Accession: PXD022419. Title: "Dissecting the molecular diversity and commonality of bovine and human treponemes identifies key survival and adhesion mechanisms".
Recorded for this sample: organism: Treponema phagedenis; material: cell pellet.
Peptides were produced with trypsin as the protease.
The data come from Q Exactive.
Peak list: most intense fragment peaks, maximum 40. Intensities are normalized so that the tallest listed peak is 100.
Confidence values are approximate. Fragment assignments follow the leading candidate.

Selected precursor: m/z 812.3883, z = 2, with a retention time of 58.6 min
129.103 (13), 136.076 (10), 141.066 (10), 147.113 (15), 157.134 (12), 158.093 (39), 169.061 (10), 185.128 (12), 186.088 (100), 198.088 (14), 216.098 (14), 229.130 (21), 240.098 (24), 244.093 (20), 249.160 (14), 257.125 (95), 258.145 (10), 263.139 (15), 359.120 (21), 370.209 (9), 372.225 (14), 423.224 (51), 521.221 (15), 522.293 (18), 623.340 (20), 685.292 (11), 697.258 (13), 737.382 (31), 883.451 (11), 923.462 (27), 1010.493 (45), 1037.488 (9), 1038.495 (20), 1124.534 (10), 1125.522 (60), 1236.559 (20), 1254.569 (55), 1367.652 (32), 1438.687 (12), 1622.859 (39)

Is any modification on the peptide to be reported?
Yep: deamidation on N6.

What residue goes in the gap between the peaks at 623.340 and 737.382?
The gap equals 114.042 and corresponds to asparagine (N), which has a residue mass of 114.043.

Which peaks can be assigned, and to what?
  147.113 y1 +K
  423.224 y3 +FE
  522.293 y4 +V
  623.340 y5 +T
  737.382 y6 +N
  923.462 y7 +W
  1010.493 y8 +S
  1125.522 y9 +N[+0.9840]
  1254.569 y10 +E
  1367.652 y11 +L
  1438.687 y12 +A
  186.088 b2 +NA
  257.125 b3 +A
  370.209 b4 +L
  129.103 y1-H2O
  258.145 y2-H2O
  1236.559 y10-H2O
  169.061 b2-NH3
  240.098 b3-NH3
  158.093 a2
  229.130 a3
  157.134 internal AL-CO
  185.128 internal AL
  198.088 internal NT-H2O
  216.098 internal NT

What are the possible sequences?
#1 NAALEN[+0.9840]SWNTVFEK, 99%

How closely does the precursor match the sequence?
A theoretical m/z of 812.3861 puts the error at +2.7 ppm.

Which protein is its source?
Transketolase (tkt, A0A0B7GWP7, Treponema phagedenis), residues 302 to 315.